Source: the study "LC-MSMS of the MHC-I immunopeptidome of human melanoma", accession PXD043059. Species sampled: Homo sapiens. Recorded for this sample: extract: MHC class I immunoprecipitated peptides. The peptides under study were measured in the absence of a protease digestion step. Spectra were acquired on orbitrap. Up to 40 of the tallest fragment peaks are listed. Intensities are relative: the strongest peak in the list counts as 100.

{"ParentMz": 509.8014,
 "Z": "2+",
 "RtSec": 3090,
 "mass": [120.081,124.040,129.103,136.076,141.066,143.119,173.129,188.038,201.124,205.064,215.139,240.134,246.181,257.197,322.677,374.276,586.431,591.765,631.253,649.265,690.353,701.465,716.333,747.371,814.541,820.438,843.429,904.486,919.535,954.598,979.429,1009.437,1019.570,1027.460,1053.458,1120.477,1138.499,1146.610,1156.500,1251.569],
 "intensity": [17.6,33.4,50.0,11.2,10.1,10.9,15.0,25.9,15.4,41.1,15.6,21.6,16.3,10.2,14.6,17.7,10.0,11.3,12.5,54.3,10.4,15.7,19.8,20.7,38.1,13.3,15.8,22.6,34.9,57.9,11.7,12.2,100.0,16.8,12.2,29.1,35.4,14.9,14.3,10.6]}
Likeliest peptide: GM(+15.99)LDLVKKV, 99%
Formula: C45H83N11O13S; Explained intensity: 16%; Bonds covered: 5 of 8; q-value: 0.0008; Source protein: Glucocorticoid modulatory element-binding protein 2 (GMEB2, Q9UKD1); Protein positions: 289-297; Organism: Homo sapiens; Order taken from the database: G1-M2, L5-V6, K8-V9
Peak annotations: {"205.064": "b2", "814.541": "y7", "374.276": "y3", "246.181": "y2", "701.465": "y6", "141.066": "b2-CH4SO", "586.431": "y5"}